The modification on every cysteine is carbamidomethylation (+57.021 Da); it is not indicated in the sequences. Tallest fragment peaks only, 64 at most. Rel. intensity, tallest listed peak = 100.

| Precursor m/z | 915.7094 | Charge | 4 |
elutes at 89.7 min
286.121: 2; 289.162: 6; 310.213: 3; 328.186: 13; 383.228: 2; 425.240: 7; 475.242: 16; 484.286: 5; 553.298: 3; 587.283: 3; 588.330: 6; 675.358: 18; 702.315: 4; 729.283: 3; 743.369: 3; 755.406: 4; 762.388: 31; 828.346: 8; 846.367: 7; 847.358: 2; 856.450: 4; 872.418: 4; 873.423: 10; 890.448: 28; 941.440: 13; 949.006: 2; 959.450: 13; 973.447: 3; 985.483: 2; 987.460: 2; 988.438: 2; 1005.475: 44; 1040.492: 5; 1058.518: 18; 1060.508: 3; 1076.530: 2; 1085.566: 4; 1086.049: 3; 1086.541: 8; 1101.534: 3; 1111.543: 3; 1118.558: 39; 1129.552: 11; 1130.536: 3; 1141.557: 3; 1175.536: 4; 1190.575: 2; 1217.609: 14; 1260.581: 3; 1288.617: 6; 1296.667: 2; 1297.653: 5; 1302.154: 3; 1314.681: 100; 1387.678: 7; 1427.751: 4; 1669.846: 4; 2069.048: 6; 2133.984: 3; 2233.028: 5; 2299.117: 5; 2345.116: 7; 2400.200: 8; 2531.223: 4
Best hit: VLDMQDGSIVAMTETGDVKQNLPVIDQSSLWNR, 0.99
Modifications: none | Calculated monoisotopic mass: 3658.7971 Da | Bonds covered: 21 of 32 | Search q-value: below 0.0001 | Protein: Translation elongation factor IF5A C-terminal domain-containing protein (SMACR_01601, A0A8S8ZZ67) | Residues: 108-140 | Neutral mass: 3658.808 Da | Residues whose order the peaks leave open: V1-D3, M4-Q5, G7-S8, T13-E14, T15-D17, V18-K19, Q20-N21, P23-V24, N32-R33
Peak assignments: y2 = 289.16 | y3 = 475.24 | y4 = 588.33 | y5 = 675.36 | y6 = 762.39 | y7 = 890.45 | y8 = 1005.48 | y9 = 1118.56 | y11 = 1314.68 | y12 = 1427.75 | y14 = 1669.85 | y16++ = 949.01 | y19++ = 1085.57 | y21 = 2400.20 | y22 = 2531.22 | y30+++ = 1111.54 | b3 = 328.19 | b5 = 587.28 | b6 = 702.32 | b8 = 846.37 | b9 = 959.45 | b10 = 1058.52 | b11 = 1129.55 | b12 = 1260.58 | b21 = 2233.03 | y7-NH3 = 873.42 | y8-H2O = 987.46 | y8-NH3 = 988.44 | y9-NH3 = 1101.53 | y11-H2O = 1296.67 | y11-NH3 = 1297.65 | b8-H2O = 828.35 | b9-H2O = 941.44 | LPV internal = 310.21 | PVID internal = 425.24 | KQNL internal = 484.29 | PVIDQ internal = 553.30

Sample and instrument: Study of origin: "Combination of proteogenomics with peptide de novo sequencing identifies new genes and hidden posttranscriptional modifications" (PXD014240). Sample: Sordaria macrospora. Protease: trypsin.